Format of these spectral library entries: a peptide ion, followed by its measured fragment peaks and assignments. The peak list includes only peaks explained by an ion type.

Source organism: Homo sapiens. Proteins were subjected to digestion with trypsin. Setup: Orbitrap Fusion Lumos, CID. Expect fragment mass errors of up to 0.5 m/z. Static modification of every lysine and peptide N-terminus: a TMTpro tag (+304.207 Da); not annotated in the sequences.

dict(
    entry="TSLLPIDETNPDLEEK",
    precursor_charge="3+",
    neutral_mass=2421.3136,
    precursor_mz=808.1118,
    mz=np.array([451.19, 517.67, 574.79, 580.23, 628.87, 637.86, 685.87, 689.92, 694.73, 709.24, 719.34, 720.27, 743.61, 822.44, 852.31, 857.81, 913.09, 922.31, 1034.36, 1035.41, 1274.58, 1388.71, 1389.79]),
    intensity=np.array([5522, 5166, 1411, 5283, 2306, 2026, 1744, 1664, 1185, 3320, 10000, 2180, 1368, 1103, 2200, 1921, 1304, 1526, 5645, 1182, 1142, 4460, 1754]),
    annotation=["y1", "y6²⁺", "y7²⁺", "y2", "b9-H2O²⁺", "b9²⁺", "b10-H2O²⁺", "y9²⁺", "b10²⁺", "y3", "b4", "b4+i", "b11²⁺", "y4", "y12²⁺", "b13²⁺", "b14-H2O²⁺", "b14²⁺", "y6", "y6+i", "b9", "b10", "b10+i"]
)
Conf.: 99%

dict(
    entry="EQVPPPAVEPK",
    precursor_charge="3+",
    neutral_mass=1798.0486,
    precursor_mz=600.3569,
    mz=np.array([274.79, 451.19, 512.18, 548.27, 549.27, 561.70, 570.01, 594.40, 626.39, 661.24, 662.21, 677.36]),
    intensity=np.array([1527, 983, 878, 7222, 1710, 3267, 10000, 827, 3042, 7793, 2698, 1025]),
    annotation=["y2²⁺", "y1", "b7²⁺ or y7-H2O²⁺", "y2", "y2+i", "b8²⁺", "y8²⁺", "precursor-H2O³⁺", "b9²⁺", "b3", "b3+i", "y3"]
)
Conf.: 99%

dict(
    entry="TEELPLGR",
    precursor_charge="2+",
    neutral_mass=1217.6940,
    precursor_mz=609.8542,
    mz=np.array([406.10, 425.06, 442.10, 535.14, 555.20, 556.14, 600.76, 664.27, 684.27, 777.32, 813.31, 987.31, 1044.40]),
    intensity=np.array([1345, 1824, 3235, 2910, 9775, 1045, 8813, 10000, 2424, 7993, 1462, 1583, 2058]),
    annotation=["b1", "y4-NH3", "y4", "b2", "y5", "y5+i", "precursor-H2O²⁺", "b3", "y6", "b4", "y7", "b6", "b7"]
)
Conf.: 99%